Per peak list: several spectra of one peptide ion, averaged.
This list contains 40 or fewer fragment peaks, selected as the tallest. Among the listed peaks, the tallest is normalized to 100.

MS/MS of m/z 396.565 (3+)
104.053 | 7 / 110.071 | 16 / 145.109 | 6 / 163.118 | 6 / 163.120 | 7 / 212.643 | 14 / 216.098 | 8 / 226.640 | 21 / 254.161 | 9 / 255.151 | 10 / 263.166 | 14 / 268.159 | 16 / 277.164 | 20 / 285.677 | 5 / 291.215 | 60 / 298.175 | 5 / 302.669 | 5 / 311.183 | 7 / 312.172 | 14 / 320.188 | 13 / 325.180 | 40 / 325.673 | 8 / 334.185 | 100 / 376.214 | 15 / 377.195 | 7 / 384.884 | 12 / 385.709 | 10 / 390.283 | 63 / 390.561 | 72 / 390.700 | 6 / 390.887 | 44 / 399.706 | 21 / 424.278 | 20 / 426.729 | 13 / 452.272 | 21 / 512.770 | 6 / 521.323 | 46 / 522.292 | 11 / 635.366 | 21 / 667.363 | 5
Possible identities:
#1 (+144.10)-IGHTNMVK(+144.10) [0.98]
Monoisotopic mass: 1186.6736 Da
Bonds covered: 5 of 7
Order taken from the database: I1-H3
Annotated peaks:
104.05 → Imm-M
110.07 → Imm-H
145.11 → cleaved tag
216.10 → int TN
226.64 → b3^2+
268.16 → b4-18^2+
277.16 → b4^2+
291.22 → y1
325.18 → b5-18^2+
325.67 → b5-17^2+
334.19 → b5^2+
390.28 → y2
390.56 → precursor-18^3+
390.70 → b6-18^2+
390.89 → precursor-17^3+
399.71 → b6^2+
424.28 → a3
452.27 → b3
521.32 → y3
635.37 → y4
667.36 → b5

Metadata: The sample under study is from Plasmodium falciparum. These are HCD spectra.